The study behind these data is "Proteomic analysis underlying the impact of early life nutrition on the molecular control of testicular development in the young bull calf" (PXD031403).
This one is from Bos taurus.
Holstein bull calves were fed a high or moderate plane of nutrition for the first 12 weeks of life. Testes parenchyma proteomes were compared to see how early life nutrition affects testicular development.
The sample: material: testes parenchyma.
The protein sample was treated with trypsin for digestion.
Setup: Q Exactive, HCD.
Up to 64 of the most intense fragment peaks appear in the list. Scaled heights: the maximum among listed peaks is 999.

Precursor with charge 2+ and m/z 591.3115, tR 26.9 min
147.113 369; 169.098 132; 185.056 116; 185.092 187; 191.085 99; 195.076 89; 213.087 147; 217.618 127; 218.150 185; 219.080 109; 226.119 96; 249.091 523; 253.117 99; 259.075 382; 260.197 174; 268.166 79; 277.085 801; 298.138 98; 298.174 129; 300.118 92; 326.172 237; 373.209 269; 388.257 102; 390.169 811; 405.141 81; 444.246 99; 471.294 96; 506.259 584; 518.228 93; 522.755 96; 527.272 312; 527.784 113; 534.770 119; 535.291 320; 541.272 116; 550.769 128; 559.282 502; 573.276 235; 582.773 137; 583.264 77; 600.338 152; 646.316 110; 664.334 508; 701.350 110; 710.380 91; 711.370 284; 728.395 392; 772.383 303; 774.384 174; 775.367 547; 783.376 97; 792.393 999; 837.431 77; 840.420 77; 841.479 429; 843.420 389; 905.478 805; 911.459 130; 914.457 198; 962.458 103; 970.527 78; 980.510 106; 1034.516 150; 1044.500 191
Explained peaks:
147.113 y1
373.209 y3
444.246 y4
701.350 y6
772.383 y7
843.420 y8
914.457 y9
506.259 y10^2+
534.770 y11^2+
268.166 b3
792.393 b9-NH3
226.119 GPA internal
298.138 EAP internal
Peptide candidates: {"LGPAAAQEAPEK": "confident"}
Modifications: none; Chemical formula: C51H84N14O18; Calculated mass: 1180.6088 Da; Precursor mass error: -0.3 ppm; Share of listed intensity explained: 25%; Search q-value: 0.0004; From protein: Insulin-like 3 (INSL3, O77801); Residues: 21-32; Specificity: one end was not made by the enzyme